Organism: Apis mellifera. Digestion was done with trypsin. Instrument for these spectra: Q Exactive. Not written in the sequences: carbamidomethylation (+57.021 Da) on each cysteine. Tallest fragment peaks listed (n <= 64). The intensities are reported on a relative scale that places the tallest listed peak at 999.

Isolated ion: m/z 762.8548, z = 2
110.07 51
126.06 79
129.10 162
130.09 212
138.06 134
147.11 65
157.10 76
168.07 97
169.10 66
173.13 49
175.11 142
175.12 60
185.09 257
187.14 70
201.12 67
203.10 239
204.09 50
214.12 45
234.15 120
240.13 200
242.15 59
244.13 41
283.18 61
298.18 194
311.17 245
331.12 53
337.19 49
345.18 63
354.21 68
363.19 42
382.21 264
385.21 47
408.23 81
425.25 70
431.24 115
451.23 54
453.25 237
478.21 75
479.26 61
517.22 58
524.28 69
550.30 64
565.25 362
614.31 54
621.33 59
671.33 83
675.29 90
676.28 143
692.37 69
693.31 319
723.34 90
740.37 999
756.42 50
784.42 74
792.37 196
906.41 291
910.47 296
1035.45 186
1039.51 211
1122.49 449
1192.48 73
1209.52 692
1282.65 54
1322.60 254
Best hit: TTLSSENVQSDESK (firm)
PTMs: none; Formula: C60H101N17O29; Theoretical neutral mass: 1523.6951 Da; Precursor mass error: -0.0 ppm; Explained intensity: 52%; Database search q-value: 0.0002; Protein match: SH3 domain-binding glutamic acid-rich protein homolog isoform X1 (551916, A0A7M7TFY2); Position in protein: 144-157; Order taken from the database: none
Identified fragments: 129.10 [y1-H2O+] | 130.09 [y1-NH3+] | 147.11 [y1+] | 173.13 [LS-CO internal] | 175.11 [a2+] | 185.09 [b2-H2O+] | 201.12 [LS internal] | 203.10 [b2+] | 214.12 [NV internal] | 234.15 [y2+] | 298.18 [b3-H2O+] | 331.12 [SEN internal] | 345.18 [y3-H2O+] | 363.19 [y3+] | 385.21 [b4-H2O+] | 478.21 [y4+] | 565.25 [y5+] | 675.29 [y6-H2O+] | 676.28 [y6-NH3+] | 693.31 [y6+] | 792.37 [y7+] | 906.41 [y8+] | 1035.45 [y9+] | 1122.49 [y10+] | 1192.48 [y11-NH3+] | 1209.52 [y11+] | 1322.60 [y12+]